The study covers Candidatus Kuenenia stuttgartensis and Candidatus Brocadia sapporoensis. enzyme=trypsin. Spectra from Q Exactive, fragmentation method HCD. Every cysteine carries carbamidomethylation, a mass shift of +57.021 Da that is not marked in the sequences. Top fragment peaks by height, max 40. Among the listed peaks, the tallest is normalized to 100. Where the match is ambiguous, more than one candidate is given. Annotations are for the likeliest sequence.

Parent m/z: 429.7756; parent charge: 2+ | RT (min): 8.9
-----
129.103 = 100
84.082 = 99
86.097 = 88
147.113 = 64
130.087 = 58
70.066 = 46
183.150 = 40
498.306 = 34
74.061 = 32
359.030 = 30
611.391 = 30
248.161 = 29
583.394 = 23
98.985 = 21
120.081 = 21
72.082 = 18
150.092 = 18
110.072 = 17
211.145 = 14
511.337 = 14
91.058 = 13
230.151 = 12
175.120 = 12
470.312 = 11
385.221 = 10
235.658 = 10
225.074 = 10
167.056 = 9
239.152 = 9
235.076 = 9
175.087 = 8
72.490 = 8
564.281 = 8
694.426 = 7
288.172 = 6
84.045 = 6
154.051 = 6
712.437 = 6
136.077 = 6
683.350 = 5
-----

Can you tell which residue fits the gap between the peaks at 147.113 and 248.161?
Observed difference: 101.048. Matching residue: threonine (T). Residue mass: 101.048.

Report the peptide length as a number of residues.
7 amino acid residues.

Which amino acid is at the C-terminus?
K, that is, lysine.

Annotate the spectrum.
147.113 is y1 +K; 248.161 is y2 +T; 385.221 is b3 +VRE; 498.306 is b4 +I; 611.391 is b5 +I; 712.437 is b6 +T; 129.103 is y1-H2O; 130.087 is y1-NH3; 230.151 is y2-H2O; 239.152 is b2-NH3; 694.426 is b6-H2O; 470.312 is a4; 583.394 is a5; 72.082 is imm. V; 74.061 is imm. T; 84.045 is imm. E-H2O; 84.082 is imm. K-NH3; 86.097 is imm. L/I

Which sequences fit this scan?
VREIITK
Confidence in the match: firm
Also possible: none in contention

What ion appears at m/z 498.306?
Assignment for m/z 498.306: b4, i.e. the first 4 residues (VREI), charge 1+.

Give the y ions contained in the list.
y1 and y2.

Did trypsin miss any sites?
Total missed: 1 (after R2).

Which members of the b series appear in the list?
b3, b4, b5 and b6.